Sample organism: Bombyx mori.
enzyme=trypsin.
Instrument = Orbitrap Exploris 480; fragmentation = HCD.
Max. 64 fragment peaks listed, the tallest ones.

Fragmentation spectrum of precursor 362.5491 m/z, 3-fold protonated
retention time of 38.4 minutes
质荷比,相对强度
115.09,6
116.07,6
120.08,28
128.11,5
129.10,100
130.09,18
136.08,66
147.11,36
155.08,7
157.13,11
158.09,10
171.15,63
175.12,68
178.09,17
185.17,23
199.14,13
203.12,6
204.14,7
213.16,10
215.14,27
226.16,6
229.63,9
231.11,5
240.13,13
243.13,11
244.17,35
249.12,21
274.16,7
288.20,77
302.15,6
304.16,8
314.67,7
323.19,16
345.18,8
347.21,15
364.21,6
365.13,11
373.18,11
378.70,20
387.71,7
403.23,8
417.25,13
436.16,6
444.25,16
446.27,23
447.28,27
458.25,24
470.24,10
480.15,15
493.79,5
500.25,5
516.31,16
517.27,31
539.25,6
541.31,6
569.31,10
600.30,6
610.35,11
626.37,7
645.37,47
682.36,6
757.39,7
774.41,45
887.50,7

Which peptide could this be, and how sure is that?
VVLEKNDLR [99%]

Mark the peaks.
175.12	y1
288.20	y2
403.23	y3
517.27	y4
645.37	y5
323.19	y5^2
774.41	y6
387.71	y6^2
887.50	y7
444.25	y7^2
493.79	y8^2
199.14	b2
158.09	y1-NH3
500.25	y4-NH3
314.67	y5-NH3^2
757.39	y6-NH3
378.70	y6-H2O^2
171.15	a2

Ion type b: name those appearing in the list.
b2.